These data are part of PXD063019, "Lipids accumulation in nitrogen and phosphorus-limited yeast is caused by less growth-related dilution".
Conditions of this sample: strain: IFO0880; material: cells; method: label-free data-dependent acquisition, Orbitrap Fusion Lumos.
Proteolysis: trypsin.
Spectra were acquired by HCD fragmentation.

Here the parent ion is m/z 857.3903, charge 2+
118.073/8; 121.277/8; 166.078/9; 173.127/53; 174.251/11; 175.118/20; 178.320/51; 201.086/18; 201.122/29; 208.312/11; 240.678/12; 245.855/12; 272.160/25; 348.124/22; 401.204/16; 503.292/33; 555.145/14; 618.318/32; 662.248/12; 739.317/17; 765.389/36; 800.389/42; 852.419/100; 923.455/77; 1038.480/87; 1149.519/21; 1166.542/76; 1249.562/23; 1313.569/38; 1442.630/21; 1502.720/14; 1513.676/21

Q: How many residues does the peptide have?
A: A total of 15 residues.

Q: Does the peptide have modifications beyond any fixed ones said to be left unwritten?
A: Yes, the peptide bears oxidation on M5.

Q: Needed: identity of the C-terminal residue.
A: Arginine [R].

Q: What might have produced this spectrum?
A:
1. SIAEM[Oxidation]QDASFDNTLR, 0.99

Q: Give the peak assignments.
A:
852.419	y7
1038.480	y9
923.455	y8
1166.542	y10
173.127	a2
1313.569	y11
765.389	y6
503.292	y4
618.318	y5
201.122	b2
272.160	b3
348.124	int AEM[Oxidation]
1442.630	y12
1149.519	y10-NH3
1513.676	y13
175.118	y1
201.086	int AE
401.204	b4

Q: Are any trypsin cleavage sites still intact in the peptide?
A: None were missed.

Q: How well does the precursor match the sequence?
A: That is an error of -0.9 ppm, since the calculated m/z is 857.3911.

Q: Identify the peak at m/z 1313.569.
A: It is y11 at m/z 1313.569: the last 11 residues (MQDASFDNTLR), charge 1+.